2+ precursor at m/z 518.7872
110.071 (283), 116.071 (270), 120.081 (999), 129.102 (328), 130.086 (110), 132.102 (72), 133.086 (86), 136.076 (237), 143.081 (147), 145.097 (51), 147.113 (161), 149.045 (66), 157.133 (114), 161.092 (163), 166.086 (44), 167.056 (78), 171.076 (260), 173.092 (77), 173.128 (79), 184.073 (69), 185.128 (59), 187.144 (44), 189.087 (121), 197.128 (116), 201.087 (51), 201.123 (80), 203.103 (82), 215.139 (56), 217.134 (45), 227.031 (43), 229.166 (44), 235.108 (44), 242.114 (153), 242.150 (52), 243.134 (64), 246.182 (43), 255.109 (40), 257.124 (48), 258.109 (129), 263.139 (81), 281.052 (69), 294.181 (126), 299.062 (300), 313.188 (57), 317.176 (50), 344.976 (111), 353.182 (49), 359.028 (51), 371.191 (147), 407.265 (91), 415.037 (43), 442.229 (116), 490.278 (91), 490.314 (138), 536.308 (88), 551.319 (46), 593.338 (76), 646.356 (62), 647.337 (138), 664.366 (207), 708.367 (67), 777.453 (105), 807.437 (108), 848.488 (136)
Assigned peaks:
147.11	y1 +K
294.18	y2 +F
407.27	y3 +L
536.31	y4 +E
664.37	y5 +Q
777.45	y6 +I
848.49	y7 +A
189.09	b2 +ST
129.10	y1-H2O
130.09	y1-NH3
646.36	y5-H2O
647.34	y5-NH3
171.08	b2-H2O
242.11	b3-H2O
161.09	a2
313.19	AIQ internal
353.18	IQE-H2O internal
371.19	IQE internal
442.23	AIQE internal
120.08	immonium F
Top hit: STAIQELFK
How sure: 99%
Mods: none
Elemental formula: C47H77N11O15
Calculated monoisotopic mass: 1035.5601 Da
Precursor error: -0.2 ppm
Share of listed intensity explained: 48%
Cleavages seen: 7 of 8
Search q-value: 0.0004
Neutral mass: 1035.560 Da

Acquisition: Sampled organism(s): Homo sapiens. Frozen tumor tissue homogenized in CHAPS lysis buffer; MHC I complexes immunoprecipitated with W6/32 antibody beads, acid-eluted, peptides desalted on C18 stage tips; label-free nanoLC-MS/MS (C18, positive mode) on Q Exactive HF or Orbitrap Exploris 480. Conditions of this sample: material: lung tumor tissue; clinical group: non-small cell lung carcinoma; extract: MHC class I immunoprecipitation (W6/32), eluted peptides. Proteolytic digestion was not part of the sample preparation.